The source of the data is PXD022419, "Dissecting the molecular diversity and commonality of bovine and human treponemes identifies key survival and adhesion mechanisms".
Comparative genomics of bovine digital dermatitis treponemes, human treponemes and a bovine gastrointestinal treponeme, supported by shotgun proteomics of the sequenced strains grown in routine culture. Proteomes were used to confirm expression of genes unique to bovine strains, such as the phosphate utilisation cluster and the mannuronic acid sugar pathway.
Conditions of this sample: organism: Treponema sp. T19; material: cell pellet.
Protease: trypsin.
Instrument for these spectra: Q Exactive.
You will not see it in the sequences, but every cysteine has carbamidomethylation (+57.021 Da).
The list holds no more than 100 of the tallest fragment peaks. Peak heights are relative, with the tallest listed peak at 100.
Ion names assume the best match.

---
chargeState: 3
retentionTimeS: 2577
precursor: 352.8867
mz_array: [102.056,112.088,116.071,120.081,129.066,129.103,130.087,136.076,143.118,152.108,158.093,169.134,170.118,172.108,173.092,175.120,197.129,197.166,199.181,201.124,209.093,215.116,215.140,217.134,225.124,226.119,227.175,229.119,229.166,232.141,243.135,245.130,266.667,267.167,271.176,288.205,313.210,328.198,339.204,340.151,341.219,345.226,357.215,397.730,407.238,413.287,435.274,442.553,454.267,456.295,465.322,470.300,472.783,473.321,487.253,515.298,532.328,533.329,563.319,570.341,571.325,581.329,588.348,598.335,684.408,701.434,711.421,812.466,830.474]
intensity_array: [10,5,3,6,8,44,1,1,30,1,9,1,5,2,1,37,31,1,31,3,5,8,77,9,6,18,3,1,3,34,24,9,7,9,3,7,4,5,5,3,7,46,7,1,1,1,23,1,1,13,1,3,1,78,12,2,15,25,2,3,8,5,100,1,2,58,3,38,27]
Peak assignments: 175.12 y1 | 232.14 y2 | 345.23 y3 | 473.32 y4 | 588.35 y5 | 701.43 y6 | 830.47 y7 | 227.18 b2 | 158.09 y1-NH3 | 215.12 y2-NH3 | 328.20 y3-NH3 | 456.30 y4-NH3 | 570.34 y5-H2O | 571.33 y5-NH3 | 684.41 y6-NH3 | 812.47 y7-H2O | 199.18 a2 | 201.12 internal ID-CO | 215.14 internal LE-CO | 225.12 internal LE-H2O | 229.12 internal ID | 243.14 internal LE | 357.22 internal IDK | 470.30 internal IDKL | 102.06 immonium E | 112.09 immonium R-NH3
Peptide call: LLEIDKLGR [50%]; or LLEIDKIGR [50%]
I/L variants: identical fragment masses.
Neutral mass: 1055.638 Da